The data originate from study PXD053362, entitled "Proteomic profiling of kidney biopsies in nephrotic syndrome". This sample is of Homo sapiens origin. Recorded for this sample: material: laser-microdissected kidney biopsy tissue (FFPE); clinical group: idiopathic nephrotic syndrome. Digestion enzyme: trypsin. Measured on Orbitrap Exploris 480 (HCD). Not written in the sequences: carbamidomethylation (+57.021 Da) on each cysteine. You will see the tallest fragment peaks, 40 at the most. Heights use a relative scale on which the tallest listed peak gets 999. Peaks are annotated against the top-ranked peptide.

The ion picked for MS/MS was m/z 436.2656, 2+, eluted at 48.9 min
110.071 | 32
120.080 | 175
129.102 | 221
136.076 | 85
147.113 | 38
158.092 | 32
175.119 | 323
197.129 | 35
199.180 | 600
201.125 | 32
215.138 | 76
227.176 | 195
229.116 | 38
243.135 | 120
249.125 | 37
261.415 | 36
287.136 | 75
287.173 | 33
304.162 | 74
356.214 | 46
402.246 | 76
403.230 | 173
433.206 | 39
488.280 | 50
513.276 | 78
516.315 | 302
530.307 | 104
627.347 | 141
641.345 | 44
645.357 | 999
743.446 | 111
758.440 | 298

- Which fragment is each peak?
  175.119 is y1 +R | 304.162 is y2 +E | 403.230 is y3 +V | 516.315 is y4 +I | 645.357 is y5 +E | 758.440 is y6 +L | 227.176 is b2 +LL | 158.092 is y1-NH3 | 287.136 is y2-NH3 | 627.347 is y5-H2O | 199.180 is a2 | 215.138 is internal LE-CO | 243.135 is internal LE

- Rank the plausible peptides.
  {"LLEIVER": "near certain, 99%"}

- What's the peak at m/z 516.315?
  m/z: 516.315 | Ion: y4 | Description: the last 4 residues (IVER), charge 1+